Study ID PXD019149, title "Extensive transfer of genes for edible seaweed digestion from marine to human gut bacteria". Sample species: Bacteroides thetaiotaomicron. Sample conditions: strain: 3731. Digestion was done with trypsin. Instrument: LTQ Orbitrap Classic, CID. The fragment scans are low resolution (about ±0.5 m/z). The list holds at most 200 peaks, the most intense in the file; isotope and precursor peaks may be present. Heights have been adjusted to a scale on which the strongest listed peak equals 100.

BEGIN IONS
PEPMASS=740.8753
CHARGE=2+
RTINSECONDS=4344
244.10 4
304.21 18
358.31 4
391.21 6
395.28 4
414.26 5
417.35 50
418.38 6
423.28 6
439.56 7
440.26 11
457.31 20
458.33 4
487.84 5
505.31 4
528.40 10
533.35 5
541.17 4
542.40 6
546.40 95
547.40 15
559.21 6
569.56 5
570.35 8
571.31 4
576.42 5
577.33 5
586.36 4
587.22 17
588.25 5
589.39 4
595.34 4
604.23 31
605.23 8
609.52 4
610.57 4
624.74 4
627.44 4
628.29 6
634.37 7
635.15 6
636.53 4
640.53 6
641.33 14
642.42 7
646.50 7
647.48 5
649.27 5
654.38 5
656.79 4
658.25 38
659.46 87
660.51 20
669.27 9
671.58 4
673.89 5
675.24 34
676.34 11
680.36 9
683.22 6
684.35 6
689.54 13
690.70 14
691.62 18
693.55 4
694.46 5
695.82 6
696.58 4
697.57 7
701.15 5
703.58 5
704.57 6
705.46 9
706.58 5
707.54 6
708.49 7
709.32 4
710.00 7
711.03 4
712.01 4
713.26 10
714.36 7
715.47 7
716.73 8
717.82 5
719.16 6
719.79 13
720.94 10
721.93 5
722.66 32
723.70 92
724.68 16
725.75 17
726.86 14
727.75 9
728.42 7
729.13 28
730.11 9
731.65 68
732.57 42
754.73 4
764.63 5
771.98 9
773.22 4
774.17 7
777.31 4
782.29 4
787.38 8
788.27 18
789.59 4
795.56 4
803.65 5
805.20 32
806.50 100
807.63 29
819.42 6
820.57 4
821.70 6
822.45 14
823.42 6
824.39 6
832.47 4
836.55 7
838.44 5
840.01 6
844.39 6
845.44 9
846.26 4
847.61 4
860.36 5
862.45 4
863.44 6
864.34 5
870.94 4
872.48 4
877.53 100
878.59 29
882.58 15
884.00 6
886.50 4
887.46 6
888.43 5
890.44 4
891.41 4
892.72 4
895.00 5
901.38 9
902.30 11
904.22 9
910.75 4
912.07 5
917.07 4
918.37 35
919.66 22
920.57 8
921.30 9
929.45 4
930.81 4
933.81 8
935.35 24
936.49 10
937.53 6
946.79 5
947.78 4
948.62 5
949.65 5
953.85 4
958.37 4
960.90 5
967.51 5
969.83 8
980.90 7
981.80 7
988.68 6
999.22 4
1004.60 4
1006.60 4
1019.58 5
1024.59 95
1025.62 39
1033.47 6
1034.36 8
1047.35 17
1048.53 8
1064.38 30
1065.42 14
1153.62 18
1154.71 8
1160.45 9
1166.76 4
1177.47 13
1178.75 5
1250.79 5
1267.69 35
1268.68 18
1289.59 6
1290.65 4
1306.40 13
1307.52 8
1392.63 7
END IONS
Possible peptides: {"VNNEFAFLELER": "99%"}
Modifications: none
Observed mass: 1479.736 Da
Residues whose order the peaks leave open: E11-R12
Fragment assignments: 304.21 -> y2+, 417.35 -> y3+, 546.40 -> y4+, 659.46 -> y5+, 806.50 -> y6+, 877.53 -> y7+, 1024.59 -> y8+, 1153.62 -> y9+, 1267.69 -> y10+, 691.62 -> y11++, 457.31 -> b4+, 604.23 -> b5+, 675.24 -> b6+, 822.45 -> b7+, 935.35 -> b8+, 1064.38 -> b9+, 1177.47 -> b10+, 528.40 -> y4-H2O+, 641.33 -> y5-H2O+, 1006.60 -> y8-H2O+, 440.26 -> b4-NH3+, 586.36 -> b5-H2O+, 587.22 -> b5-NH3+, 731.65 -> parent-H2O++, 418.38 -> y3+ iso1, 458.33 -> b4+ iso1, 547.40 -> y4+ iso1, 588.25 -> b5-NH3+ iso1, 605.23 -> b5+ iso1, 660.51 -> y5+ iso1, 676.34 -> b6+ iso1, 807.63 -> y6+ iso1, 823.42 -> b7+ iso1, 878.59 -> y7+ iso1, 936.49 -> b8+ iso1, 1025.62 -> y8+ iso1, 1065.42 -> b9+ iso1, 1154.71 -> y9+ iso1, 1268.68 -> y10+ iso1